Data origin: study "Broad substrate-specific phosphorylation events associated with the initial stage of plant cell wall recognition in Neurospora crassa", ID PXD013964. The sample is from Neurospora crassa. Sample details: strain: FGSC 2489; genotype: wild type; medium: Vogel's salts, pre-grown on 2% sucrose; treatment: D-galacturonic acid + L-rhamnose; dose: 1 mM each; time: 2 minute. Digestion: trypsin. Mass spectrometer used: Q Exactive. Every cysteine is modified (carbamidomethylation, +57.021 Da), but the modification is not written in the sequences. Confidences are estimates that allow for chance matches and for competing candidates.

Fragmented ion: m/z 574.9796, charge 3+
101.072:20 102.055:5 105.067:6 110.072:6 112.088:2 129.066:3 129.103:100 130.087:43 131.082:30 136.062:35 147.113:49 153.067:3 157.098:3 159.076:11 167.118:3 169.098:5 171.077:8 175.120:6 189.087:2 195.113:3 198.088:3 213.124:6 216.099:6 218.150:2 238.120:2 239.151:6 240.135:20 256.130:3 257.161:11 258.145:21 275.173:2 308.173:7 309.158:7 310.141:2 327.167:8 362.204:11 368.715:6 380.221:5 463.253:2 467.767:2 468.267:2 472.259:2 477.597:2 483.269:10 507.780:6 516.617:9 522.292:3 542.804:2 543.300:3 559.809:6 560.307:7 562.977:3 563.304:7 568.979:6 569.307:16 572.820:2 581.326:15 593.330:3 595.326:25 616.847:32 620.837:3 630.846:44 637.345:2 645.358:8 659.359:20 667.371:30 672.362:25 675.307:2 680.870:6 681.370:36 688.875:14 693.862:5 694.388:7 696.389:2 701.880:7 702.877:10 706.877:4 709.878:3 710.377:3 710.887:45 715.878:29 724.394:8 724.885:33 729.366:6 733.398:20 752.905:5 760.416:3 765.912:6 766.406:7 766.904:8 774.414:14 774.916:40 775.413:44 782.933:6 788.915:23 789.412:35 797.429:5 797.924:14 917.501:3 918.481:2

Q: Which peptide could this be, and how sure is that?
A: SAPARPRPTPSAATSQK
Reliability: 99%

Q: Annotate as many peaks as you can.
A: 101.072 is imm(Q), 112.088 is imm(R-NH3), 129.103 is y1-H2O, 130.087 is y1-NH3, 131.082 is a2, 147.113 is y1, 159.076 is b2, 169.098 is int. AP, 171.077 is int. TS-H2O, 189.087 is int. TS, 198.088 is int. SQ-H2O, 216.099 is int. SQ, 238.120 is b3-H2O, 240.135 is int. APA, 256.130 is b3, 257.161 is y2-H2O, 258.145 is y2-NH3, 275.173 is y2, 309.158 is b4-H2O, 327.167 is b4, 362.204 is y3, 368.715 is b7(2+), 463.253 is y4, 467.767 is b9(2+), 468.267 is b9(2+) isotope, 483.269 is b5, 507.780 is b10-NH3(2+), 522.292 is y15(3+), 559.809 is b11(2+), 560.307 is b11(2+) isotope, 568.979 is precursor-H2O(3+), 569.307 is precursor-NH3(3+), 595.326 is b12(2+), 620.837 is y12(2+), 630.846 is b13(2+), 672.362 is b14-H2O(2+), 681.370 is b14(2+), 715.878 is b15-H2O(2+), 724.885 is b15(2+), 774.414 is y15-NH3(2+), 782.933 is y15(2+), 788.915 is b16(2+), 789.412 is y8, 917.501 is b9-NH3